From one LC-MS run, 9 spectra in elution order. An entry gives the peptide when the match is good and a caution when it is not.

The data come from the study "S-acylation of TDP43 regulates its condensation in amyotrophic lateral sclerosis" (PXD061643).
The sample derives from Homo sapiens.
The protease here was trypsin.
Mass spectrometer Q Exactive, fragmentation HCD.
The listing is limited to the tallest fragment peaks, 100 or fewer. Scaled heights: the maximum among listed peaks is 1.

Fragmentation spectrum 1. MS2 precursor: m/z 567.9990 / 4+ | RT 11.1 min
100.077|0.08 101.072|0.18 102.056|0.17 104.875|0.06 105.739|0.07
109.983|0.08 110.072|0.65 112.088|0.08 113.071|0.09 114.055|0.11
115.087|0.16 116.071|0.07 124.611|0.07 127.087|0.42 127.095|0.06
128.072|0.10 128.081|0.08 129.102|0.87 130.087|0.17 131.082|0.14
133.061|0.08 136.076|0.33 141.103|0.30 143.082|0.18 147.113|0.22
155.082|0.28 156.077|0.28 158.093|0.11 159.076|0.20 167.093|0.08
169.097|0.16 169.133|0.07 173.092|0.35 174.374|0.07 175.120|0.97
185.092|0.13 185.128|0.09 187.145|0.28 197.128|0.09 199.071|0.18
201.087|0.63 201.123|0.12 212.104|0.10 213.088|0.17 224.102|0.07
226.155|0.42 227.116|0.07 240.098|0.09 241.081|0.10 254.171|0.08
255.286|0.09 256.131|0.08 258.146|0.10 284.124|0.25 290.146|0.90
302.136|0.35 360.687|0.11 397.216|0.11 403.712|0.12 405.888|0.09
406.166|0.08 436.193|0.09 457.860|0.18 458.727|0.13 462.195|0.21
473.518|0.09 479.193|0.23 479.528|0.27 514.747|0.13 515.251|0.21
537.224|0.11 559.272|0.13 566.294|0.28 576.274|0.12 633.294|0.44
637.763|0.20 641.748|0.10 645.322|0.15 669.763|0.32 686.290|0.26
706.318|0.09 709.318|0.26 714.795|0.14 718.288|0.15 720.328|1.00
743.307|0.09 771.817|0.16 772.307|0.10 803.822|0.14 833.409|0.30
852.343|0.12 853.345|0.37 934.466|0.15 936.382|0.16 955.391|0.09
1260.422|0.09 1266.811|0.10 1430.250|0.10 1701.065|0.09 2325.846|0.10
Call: APKPDGPGGGPGGSHM[Oxidation]GGNYGDDR (very weak, 35%)
Precursor neutral mass: 2267.967 Da
Explained peaks:
175.120	y1+
290.146	y2+
462.195	y4+
853.345	y8+
669.763	y13++
718.288	y14++
479.193	y14+++
803.822	y17++
852.343	y18++
169.097	b2+
566.294	b6+
360.687	b8++
158.093	y1-NH3+
936.382	y9-CH4SO+
637.763	y13-CH4SO++
686.290	y14-CH4SO++
771.817	y17-CH4SO++
514.747	b13-NH3++
141.103	a2+
212.104	internal GPG
436.193	internal PGGSH
110.072	imm(H)
112.088	imm(R-NH3)
136.076	imm(Y)
479.528	y14+++ M+1

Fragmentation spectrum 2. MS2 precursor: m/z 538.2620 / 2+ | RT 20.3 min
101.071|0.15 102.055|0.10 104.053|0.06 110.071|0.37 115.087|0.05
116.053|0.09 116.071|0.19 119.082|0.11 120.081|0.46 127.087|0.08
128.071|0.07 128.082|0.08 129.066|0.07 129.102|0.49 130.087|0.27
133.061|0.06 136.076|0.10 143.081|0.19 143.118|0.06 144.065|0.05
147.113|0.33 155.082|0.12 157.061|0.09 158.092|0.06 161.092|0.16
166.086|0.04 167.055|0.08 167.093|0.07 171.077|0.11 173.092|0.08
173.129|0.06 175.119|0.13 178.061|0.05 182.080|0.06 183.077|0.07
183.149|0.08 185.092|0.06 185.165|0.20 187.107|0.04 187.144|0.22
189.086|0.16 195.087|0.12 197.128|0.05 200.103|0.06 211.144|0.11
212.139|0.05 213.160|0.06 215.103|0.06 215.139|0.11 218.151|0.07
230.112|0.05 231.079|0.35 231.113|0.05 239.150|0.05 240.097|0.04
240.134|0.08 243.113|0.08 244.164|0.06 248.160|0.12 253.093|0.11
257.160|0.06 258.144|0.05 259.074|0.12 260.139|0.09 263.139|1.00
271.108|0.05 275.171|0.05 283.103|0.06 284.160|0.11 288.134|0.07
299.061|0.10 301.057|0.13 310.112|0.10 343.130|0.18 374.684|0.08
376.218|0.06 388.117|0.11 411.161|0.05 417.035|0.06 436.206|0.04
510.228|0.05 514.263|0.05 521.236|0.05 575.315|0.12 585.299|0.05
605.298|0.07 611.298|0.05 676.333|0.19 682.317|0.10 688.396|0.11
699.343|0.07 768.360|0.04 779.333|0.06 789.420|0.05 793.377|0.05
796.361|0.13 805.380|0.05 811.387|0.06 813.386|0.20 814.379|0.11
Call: KQEQANNPF (very strong, 99%)
Share of listed intensity explained: 23%; Precursor neutral mass: 1074.509 Da; Termini: one end was not made by the enzyme
Explained peaks:
166.086	y1+
263.139	y2+
257.160	b2+
514.263	b4+
585.299	b5+
699.343	b6+
813.386	b7+
239.150	b2-H2O+
240.134	b2-NH3+
682.317	b6-NH3+
796.361	b7-NH3+
101.071	imm(Q)
102.055	imm(E)
120.081	imm(F)

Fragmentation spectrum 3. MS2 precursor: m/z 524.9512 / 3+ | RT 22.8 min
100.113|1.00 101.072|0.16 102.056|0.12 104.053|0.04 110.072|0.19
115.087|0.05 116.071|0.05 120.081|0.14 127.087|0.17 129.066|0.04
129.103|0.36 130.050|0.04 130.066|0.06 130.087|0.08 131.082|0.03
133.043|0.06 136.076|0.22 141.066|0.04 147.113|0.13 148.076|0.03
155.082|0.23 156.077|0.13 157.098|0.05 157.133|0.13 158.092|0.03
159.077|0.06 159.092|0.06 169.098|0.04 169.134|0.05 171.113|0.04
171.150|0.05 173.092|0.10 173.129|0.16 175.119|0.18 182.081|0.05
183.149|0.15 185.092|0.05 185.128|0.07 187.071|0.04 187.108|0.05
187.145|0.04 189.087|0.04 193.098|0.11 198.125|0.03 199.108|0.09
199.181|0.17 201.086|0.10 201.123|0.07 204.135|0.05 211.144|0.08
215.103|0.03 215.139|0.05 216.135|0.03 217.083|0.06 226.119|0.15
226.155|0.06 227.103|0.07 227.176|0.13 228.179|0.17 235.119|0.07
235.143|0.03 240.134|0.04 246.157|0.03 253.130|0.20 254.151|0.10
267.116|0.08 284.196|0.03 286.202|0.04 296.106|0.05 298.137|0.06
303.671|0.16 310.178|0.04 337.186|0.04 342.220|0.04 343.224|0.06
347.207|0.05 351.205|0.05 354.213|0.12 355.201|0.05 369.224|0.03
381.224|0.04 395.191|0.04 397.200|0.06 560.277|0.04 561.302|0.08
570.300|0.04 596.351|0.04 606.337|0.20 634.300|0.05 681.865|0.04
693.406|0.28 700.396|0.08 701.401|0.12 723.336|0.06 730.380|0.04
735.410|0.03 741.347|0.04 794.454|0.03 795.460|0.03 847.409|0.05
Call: LPPEAASTSLPQKPH (moderate, 80%)
Precursor neutral mass: 1571.832 Da
Explained peaks:
156.077	y1+
253.130	y2+
381.224	y3+
606.337	y5+
303.671	y5++
730.380	y14++
211.144	b2+
235.119	y2-H2O+
561.302	b6-H2O+
183.149	a2+
101.072	imm(Q)
102.056	imm(E)
110.072	imm(H)

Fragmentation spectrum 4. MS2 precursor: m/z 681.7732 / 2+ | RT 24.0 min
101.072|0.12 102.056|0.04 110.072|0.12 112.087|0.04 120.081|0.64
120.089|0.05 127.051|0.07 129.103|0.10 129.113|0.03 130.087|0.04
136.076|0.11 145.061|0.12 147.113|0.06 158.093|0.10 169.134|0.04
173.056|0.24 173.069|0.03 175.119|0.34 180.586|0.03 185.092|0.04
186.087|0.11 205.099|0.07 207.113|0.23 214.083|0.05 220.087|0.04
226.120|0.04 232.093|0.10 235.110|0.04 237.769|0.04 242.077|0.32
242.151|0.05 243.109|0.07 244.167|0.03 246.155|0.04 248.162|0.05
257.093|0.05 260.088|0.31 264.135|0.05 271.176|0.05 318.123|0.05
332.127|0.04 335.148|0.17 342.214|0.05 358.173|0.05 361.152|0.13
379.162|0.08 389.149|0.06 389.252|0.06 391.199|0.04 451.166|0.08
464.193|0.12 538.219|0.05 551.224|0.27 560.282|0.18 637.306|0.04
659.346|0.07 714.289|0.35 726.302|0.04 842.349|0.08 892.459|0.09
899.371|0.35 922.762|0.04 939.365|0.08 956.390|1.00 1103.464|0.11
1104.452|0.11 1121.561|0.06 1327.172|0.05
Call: N[Deamidated]GSFGGQYSEC[Carbamidomethyl]R (very strong, 98%)
Share of listed intensity explained: 69%; Precursor neutral mass: 1361.532 Da
Explained peaks:
175.119	y1+
335.148	y2+
464.193	y3+
551.224	y4+
714.289	y5+
842.349	y6+
956.390	y8+
1103.464	y9+
173.056	b2+
260.088	b3+
158.093	y1-NH3+
318.123	y2-NH3+
939.365	y8-NH3+
242.077	b3-H2O+
389.149	b4-H2O+
145.061	a2+
232.093	a3+
186.087	internal GQ
205.099	internal FG
207.113	internal SF-CO
235.110	internal SF
243.109	internal GGQ
361.152	internal QYS-H2O
379.162	internal QYS
101.072	imm(Q)
102.056	imm(E)
112.087	imm(R-NH3)
120.081	imm(F)
129.113	imm(R)
136.076	imm(Y)

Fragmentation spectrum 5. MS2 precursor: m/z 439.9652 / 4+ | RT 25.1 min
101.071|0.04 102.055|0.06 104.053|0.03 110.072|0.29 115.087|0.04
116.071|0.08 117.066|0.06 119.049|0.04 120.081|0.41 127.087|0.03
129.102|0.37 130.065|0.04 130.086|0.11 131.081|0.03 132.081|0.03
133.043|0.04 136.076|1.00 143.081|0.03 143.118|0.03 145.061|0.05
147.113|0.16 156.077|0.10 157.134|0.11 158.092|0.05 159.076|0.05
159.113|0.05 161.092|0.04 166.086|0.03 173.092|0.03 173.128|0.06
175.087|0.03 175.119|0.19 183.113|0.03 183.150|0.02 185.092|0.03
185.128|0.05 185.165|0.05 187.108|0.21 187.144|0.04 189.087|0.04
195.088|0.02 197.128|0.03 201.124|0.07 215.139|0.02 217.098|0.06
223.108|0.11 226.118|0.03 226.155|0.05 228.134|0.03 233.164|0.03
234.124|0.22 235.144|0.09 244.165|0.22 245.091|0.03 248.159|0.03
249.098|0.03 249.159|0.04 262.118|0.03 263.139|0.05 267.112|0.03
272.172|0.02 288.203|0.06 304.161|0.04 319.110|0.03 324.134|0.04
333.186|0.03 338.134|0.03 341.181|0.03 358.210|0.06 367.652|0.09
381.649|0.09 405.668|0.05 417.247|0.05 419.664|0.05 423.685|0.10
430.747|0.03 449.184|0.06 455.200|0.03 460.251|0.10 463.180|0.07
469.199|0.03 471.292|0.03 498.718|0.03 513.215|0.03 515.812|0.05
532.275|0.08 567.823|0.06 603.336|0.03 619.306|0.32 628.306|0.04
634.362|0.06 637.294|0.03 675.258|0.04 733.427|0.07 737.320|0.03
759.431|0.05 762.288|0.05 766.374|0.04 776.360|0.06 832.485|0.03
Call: SGDNHGGHYVVYLNPK (very strong, 99%)
Share of listed intensity explained: 37%; Precursor neutral mass: 1755.832 Da; Termini: one end was not made by the enzyme
Explained peaks:
147.113	y1+
244.165	y2+
358.210	y3+
471.292	y4+
634.362	y5+
733.427	y6+
832.485	y7+
145.061	b2+
762.288	b8+
381.649	b8++
463.180	b9++
129.102	y1-H2O+
130.086	y1-NH3+
226.155	y2-H2O+
341.181	y3-NH3+
117.066	a2+
110.072	imm(H)
136.076	imm(Y)

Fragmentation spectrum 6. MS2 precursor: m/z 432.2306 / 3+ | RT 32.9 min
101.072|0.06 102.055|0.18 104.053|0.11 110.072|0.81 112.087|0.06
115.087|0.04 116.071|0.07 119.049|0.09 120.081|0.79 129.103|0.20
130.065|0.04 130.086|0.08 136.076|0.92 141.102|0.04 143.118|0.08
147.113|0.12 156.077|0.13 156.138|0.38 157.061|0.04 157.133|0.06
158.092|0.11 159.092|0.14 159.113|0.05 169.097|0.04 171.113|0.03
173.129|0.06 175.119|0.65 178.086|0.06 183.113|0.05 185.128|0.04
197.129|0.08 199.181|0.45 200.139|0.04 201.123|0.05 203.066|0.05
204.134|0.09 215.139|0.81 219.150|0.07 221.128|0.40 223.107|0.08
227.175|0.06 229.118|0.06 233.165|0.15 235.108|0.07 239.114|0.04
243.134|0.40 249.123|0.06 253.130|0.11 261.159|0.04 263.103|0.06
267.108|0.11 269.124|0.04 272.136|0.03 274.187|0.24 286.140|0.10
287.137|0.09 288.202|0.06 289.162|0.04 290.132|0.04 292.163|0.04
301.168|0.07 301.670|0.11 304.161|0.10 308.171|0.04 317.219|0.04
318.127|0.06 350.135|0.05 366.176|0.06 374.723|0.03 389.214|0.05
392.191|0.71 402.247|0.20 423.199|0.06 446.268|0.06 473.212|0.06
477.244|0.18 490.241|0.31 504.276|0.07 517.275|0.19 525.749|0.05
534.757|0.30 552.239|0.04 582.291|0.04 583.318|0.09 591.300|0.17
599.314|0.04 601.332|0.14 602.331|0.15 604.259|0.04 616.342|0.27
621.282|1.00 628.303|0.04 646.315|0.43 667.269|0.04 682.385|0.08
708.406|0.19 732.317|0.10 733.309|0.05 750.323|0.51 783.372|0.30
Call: LLDGLHEDLNR (very strong, 99%)
Share of listed intensity explained: 32%; Precursor neutral mass: 1293.670 Da; Termini: one end was not made by the enzyme
Explained peaks:
175.119	y1+
289.162	y2+
402.247	y3+
517.275	y4+
646.315	y5+
783.372	y6+
392.191	y6++
477.244	y8++
534.757	y9++
591.300	y10++
227.175	b2+
158.092	y1-NH3+
272.136	y2-NH3+
628.303	y5-H2O+
525.749	y9-H2O++
582.291	y10-H2O++
199.181	a2+
286.140	internal LDG
308.171	internal GLH
423.199	internal DGLH
102.055	imm(E)
110.072	imm(H)
112.087	imm(R-NH3)

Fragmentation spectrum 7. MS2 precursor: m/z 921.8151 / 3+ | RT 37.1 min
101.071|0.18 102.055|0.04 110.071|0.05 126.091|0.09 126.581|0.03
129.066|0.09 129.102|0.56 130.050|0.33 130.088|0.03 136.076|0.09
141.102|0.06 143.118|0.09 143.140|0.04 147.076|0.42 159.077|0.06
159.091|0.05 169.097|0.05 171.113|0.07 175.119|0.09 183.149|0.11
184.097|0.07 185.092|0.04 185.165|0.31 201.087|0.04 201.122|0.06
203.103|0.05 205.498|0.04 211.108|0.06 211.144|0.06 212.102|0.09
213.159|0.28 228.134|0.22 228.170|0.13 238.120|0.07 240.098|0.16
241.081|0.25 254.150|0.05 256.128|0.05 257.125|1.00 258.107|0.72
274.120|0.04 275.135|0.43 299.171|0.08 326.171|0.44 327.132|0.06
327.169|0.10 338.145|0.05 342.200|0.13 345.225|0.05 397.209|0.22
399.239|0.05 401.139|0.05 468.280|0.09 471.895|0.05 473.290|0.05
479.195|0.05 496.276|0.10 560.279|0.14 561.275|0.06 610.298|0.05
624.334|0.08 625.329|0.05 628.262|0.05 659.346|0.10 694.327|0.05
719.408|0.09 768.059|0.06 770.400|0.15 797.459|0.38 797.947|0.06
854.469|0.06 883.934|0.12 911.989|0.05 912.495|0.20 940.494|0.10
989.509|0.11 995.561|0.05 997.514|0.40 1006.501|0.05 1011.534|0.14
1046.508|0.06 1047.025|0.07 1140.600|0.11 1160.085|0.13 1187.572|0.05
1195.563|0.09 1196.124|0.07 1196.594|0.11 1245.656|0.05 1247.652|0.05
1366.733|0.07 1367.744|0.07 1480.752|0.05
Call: VKPSAASIDAAKK[Succinyl]AGVNNGNPLDAVQQ (very weak, 20%) or VKPSAASIDAAK[Succinyl]KAGVNNGNPLDAVQQ (very weak, 15%)
Positional isomers that this scan does not fully resolve.
Precursor neutral mass: 2762.423 Da
Explained peaks, assuming the first:
147.076	y1+
275.135	y2+
560.279	y5+
770.400	y7+
228.170	b2+
940.494	b10+
1011.534	b11+
1367.744	b13+
797.947	b16++
911.989	b18++
997.514	b20++
1160.085	b23++
129.066	y1-H2O+
130.050	y1-NH3+
257.125	y2-H2O+
258.107	y2-NH3+
211.144	b2-NH3+
624.334	b7-NH3+
228.134	internal AGV
238.120	internal PSA-H2O
256.128	internal PSA
299.171	internal AVQ
326.171	internal PLD
397.209	internal PLDA
496.276	internal PLDAV
101.071	imm(Q)

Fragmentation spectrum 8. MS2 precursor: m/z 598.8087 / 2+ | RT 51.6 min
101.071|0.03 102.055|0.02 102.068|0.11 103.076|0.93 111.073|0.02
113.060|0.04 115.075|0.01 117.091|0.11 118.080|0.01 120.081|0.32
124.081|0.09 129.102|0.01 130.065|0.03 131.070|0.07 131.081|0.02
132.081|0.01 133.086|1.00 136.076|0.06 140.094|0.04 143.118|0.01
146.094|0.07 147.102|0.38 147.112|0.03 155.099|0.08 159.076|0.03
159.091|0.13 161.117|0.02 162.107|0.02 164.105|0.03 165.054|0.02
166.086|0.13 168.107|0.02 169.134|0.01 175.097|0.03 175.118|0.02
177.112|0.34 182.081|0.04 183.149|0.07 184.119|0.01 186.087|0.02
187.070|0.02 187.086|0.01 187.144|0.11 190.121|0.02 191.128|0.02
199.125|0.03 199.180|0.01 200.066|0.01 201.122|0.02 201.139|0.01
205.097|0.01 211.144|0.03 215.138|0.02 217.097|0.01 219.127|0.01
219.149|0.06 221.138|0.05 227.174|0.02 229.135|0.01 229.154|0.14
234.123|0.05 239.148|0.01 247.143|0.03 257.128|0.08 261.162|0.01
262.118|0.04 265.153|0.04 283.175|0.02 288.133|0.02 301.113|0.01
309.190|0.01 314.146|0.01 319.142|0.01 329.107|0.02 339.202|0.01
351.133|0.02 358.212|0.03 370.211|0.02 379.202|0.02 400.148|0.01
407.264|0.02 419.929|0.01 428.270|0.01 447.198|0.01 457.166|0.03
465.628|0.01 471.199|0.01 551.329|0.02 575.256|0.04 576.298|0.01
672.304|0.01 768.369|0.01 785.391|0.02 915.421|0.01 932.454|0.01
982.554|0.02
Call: NFGQQPIFVF (strong, 90%)
Share of listed intensity explained: 13%; Precursor neutral mass: 1195.603 Da; Termini: one end was not made by the enzyme
Explained peaks:
166.086	y1+
265.153	y2+
262.118	b2+
319.142	b3+
447.198	b4+
575.256	b5+
672.304	b6+
785.391	b7+
932.454	b8+
247.143	y2-H2O+
768.369	b7-NH3+
234.123	a2+
101.071	imm(Q)
120.081	imm(F)

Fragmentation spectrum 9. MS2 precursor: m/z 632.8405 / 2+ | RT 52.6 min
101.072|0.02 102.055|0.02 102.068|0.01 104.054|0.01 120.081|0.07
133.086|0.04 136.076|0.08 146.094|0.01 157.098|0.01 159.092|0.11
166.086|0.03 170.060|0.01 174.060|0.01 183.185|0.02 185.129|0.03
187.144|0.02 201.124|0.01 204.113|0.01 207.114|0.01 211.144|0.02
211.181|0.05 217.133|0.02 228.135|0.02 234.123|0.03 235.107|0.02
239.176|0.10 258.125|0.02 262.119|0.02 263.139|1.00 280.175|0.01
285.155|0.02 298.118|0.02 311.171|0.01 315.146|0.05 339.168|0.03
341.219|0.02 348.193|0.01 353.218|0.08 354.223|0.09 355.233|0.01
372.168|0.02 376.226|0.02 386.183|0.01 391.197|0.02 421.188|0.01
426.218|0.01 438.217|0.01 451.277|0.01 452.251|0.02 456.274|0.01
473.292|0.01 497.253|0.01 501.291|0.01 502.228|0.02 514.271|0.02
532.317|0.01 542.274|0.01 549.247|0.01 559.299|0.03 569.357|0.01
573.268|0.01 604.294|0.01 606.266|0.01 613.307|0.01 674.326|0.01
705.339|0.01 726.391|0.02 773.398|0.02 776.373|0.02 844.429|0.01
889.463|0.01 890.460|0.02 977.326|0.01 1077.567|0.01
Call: YAWQGVALLPF (very strong, 99%)
Share of listed intensity explained: 62%; Precursor neutral mass: 1263.666 Da; Termini: one end was not made by the enzyme
Explained peaks:
166.086	y1+
263.139	y2+
376.226	y3+
235.107	b2+
421.188	b3+
549.247	b4+
606.266	b5+
705.339	b6+
776.373	b7+
889.463	b8+
207.114	a2+
157.098	internal GV
185.129	internal AL
211.144	internal LP
228.135	internal GVA
258.125	internal AW
285.155	internal QGV
315.146	internal WQ
341.219	internal GVAL
372.168	internal WQG
386.183	internal AWQ
101.072	imm(Q)
120.081	imm(F)
136.076	imm(Y)
159.092	imm(W)